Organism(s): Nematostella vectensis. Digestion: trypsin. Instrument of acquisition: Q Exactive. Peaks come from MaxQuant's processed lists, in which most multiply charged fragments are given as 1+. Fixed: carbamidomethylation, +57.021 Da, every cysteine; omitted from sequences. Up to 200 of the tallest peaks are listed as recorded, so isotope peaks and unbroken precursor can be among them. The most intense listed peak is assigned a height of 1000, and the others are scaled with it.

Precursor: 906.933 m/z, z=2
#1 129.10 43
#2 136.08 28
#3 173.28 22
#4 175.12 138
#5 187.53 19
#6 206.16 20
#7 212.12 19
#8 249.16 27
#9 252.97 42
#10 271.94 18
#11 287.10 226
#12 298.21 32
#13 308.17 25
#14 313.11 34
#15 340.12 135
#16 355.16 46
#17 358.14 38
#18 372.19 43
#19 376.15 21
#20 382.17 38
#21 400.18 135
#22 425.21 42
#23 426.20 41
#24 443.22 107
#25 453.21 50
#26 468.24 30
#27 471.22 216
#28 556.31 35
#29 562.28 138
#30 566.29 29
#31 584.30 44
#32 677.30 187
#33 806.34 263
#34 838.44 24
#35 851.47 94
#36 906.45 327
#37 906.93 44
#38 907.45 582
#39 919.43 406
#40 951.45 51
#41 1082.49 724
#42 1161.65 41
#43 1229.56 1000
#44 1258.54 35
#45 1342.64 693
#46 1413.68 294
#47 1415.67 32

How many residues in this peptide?
Residue count: 16.

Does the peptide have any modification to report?
None.

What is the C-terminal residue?
R = arginine.

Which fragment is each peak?
175.12 [y(1) +R]; 562.28 [y(4) +CNL]; 677.30 [y(5) +D]; 806.34 [y(6) +E]; 919.43 [y(7) +I]; 1082.49 [y(8) +Y]; 1229.56 [y(9) +F]; 1342.64 [y(10) +L]; 1413.68 [y(11) +A]; 287.10 [b(4)]; 400.18 [b(5) +L]; 471.22 [b(6) +A]; 584.30 [b(7) +L]; 382.17 [b(5)-H2O]; 453.21 [b(6)-H2O]; 566.29 [b(7)-H2O]; 372.19 [a(5)]; 443.22 [a(6)]; 556.31 [a(7)]; 906.93 [precursor^2+]; 298.21 [int(LAL)]; 136.08 [Imm-Y]

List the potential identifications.
GGGDLALFYIEDCNLR
Certainty: secure, 99%

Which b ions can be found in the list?
b4, b5, b6 and b7.

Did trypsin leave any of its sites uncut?
The peptide contains none.

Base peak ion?
Ion: y(9). m/z: 1229.56. Corresponds to the last 9 residues (FYIEDCNLR), charge 1+.

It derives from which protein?
Ubiquinone biosynthesis protein (NEMVEDRAFT_v1g193777, A7SUS2), residues 128 to 143.